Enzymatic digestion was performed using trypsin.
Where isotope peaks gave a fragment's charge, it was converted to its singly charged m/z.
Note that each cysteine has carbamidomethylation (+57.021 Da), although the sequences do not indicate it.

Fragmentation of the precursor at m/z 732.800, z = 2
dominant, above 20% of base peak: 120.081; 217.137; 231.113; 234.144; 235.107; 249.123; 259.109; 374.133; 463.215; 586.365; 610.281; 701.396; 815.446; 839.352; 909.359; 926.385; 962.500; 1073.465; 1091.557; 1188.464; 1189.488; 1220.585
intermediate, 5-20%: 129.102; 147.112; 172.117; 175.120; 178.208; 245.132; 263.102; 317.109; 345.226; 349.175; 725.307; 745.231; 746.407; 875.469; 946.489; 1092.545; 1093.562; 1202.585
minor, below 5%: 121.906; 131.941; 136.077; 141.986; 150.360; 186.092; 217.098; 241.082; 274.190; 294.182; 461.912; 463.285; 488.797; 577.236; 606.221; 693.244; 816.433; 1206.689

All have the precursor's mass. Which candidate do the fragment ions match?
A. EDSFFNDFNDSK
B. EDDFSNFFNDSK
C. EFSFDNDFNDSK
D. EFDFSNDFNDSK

D
A count of matched b and y ions gives 7 for A, 5 for B, 8 for C and 10 for D.

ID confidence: 0.99
Peaks accounted for: 120.08 imm F, 129.10 y1-H2O+, 147.11 y1+, 217.10 internal FS-H2O, 234.14 y2+, 235.11 internal FS, 249.12 a2+, 259.11 b2-H2O+, 263.10 internal FD, 317.11 internal SND, 349.18 y3+, 374.13 b3-H2O+, 463.22 y4+, 610.28 y5+, 725.31 y6+, 839.35 y7+, 909.36 y8-NH3+, 926.39 y8+, 1073.47 y9+, 1188.46 y10+